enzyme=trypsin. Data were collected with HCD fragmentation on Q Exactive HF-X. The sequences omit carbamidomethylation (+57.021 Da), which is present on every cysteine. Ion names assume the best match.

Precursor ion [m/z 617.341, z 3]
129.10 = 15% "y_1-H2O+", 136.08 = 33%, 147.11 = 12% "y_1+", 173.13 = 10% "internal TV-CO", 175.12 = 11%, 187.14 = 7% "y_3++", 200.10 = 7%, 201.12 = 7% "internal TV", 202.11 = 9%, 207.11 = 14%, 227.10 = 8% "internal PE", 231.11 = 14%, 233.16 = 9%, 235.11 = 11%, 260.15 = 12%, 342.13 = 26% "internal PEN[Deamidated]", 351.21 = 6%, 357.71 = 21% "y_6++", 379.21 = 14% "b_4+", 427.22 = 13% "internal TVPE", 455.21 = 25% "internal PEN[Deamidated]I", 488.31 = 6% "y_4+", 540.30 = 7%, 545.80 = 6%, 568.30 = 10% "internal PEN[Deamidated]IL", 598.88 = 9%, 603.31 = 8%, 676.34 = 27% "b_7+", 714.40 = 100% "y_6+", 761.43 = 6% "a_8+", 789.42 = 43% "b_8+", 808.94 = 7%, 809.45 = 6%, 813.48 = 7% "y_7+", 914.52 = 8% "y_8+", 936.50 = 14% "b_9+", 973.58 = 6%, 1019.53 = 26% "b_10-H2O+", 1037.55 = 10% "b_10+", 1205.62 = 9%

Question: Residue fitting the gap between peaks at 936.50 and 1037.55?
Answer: They sit 101.05 apart, and that matches threonine (T) (residue mass 101.05).

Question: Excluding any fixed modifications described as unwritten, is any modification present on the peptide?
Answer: Yes, the peptide is modified: deamidation on N14.

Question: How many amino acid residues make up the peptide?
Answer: Residue count: 17.

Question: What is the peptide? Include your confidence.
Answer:
#1 GIAHPEAIFTVPEN[Deamidated]ILK | 95%

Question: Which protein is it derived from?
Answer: Beta-hydroxyacyl-ACP dehydratase (Esi_0309_0028, D7FWP0), residues 78 to 94.

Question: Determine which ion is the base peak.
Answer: Ion: y_6+. m/z: 714.40. Corresponds to the last 6 residues (PENILK), charge 1+.